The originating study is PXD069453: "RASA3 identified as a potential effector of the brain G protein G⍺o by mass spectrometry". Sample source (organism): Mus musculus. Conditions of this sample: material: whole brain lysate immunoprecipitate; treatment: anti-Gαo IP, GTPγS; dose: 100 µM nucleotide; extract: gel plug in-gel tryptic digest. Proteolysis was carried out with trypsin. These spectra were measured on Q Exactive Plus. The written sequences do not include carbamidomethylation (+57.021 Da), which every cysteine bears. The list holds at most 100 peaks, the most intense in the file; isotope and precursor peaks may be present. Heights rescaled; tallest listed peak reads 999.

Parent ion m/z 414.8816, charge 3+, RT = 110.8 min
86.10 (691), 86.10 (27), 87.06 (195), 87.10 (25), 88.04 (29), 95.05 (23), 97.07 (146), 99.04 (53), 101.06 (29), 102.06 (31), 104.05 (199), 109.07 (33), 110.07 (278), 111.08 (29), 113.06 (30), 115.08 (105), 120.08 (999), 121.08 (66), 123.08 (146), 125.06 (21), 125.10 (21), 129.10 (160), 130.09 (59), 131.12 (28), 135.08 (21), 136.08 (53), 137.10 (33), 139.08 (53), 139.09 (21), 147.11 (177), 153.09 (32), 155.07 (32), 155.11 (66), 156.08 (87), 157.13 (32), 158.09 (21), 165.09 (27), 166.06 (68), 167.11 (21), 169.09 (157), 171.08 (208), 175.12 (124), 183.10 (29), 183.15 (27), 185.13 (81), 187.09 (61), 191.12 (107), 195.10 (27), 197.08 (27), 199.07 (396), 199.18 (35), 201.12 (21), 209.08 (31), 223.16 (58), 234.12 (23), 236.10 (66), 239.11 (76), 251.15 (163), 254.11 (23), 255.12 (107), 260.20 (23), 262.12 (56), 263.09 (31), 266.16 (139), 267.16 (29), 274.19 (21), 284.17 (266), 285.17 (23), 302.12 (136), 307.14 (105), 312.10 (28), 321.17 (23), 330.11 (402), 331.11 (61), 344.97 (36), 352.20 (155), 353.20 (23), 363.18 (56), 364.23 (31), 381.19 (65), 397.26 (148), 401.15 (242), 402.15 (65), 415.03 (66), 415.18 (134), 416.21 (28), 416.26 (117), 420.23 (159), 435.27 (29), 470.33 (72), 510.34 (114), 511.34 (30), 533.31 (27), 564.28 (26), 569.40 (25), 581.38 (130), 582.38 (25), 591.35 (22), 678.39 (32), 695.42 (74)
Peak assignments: 147.11 y1 +K, 284.17 y2 +H, 397.26 y3 +I, 510.34 y4 +L, 581.38 y5 +A, 695.42 y6 +N, 199.07 b2 +[+26.0157]-DG, 330.11 b3 +M, 401.15 b4 +A, 129.10 y1-H2O, 130.09 y1-NH3, 266.16 y2-H2O, 678.39 y6-NH3, 312.10 b3-H2O, 171.08 a2, 302.12 a3, 157.13 internal AL-CO, 185.13 internal AL, 223.16 internal IH-CO, 234.12 internal FN-CO, 251.15 internal IH, 262.12 internal FN, 364.23 internal LIH, 435.27 internal ALIH, 86.10 imm(L/I), 87.06 imm(N), 88.04 imm(D), 104.05 imm(M), 110.07 imm(H), 120.08 imm(F), 87.10 imm(L/I) iso1, 121.08 imm(F) iso1, 267.16 y2-H2O iso1, 285.17 y2 iso1, 331.11 b3 iso1, 402.15 b4 iso1, 511.34 y4 iso1, 582.38 y5 iso1
First choice: [+26.0157]-DGMAFNALIHK
Posterior probability: 90%
Calculated mass: 1241.6227 Da
From protein: Spectrin beta chain, non-erythrocytic 1 (Sptbn1, Q62261)